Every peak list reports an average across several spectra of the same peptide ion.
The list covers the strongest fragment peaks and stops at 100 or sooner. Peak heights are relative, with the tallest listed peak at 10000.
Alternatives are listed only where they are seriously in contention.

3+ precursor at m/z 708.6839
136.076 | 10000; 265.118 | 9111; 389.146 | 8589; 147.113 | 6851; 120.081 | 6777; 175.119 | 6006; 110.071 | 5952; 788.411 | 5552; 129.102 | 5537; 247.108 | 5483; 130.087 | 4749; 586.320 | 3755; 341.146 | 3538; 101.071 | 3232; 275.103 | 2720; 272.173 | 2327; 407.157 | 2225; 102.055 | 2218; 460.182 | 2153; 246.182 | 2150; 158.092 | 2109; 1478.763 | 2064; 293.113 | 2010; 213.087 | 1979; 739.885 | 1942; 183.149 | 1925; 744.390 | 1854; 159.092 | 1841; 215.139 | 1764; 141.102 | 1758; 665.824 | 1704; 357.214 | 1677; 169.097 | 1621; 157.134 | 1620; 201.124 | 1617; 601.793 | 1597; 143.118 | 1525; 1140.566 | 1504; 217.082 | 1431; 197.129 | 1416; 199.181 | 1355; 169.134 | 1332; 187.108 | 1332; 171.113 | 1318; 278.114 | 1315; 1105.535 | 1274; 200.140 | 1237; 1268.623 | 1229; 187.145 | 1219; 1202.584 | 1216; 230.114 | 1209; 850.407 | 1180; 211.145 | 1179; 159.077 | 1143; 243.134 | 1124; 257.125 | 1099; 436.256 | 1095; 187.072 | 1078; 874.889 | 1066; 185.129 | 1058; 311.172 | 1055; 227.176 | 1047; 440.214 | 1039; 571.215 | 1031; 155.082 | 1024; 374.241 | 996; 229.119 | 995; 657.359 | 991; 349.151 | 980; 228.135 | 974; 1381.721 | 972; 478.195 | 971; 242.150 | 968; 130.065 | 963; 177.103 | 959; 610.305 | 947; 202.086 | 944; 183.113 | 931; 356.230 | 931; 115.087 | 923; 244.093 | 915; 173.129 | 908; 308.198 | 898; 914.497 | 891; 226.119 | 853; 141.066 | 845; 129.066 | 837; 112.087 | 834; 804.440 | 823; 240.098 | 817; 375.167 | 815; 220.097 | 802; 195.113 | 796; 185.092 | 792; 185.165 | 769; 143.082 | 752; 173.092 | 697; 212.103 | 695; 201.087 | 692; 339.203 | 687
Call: EYNAAPPLQGFGISAPDQVK with a sodium ion in place of a proton (+21.982 Da); the site is not settled
ID confidence: almost certain
Protein match: Tryptophan synthase alpha chain (trpA, P0A877) | Position in protein: 202-221
Marked peaks:
136.076 imm Y
265.118 a2
389.146 b3-H2O
147.113 y1
120.081 imm F
788.411 y15 2+
129.102 y1-H2O
130.087 y1-NH3
101.071 imm Q
275.103 b2-H2O
407.157 b3
102.055 a1
460.182 b4-H2O
246.182 y2
1478.763 y14
293.113 b2
739.885 y14 2+
183.149 PL-CO internal
141.102 AP-CO internal
357.214 y3-NH3
169.097 AP internal
201.124 IS internal
143.118 GI-CO internal
1140.566 y11
171.113 GI internal
278.114 YN internal
200.140 QV-CO internal
1268.623 y12
211.145 PL internal
159.077 SA internal
257.125 NAA internal
436.256 PPLQ internal
374.241 y3
349.151 YNA internal
228.135 QV internal
1381.721 y13
478.195 b4
242.150 LQ internal
183.113 IS-H2O internal
356.230 y3-H2O
115.087 AA-CO internal
173.129 IS-CO internal
308.198 PPL internal
141.066 SA-H2O internal
195.113 PP internal
143.082 AA internal
339.203 PLQ internal

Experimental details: The biological material was derived from Escherichia coli. The technique used to fragment the peptides was HCD.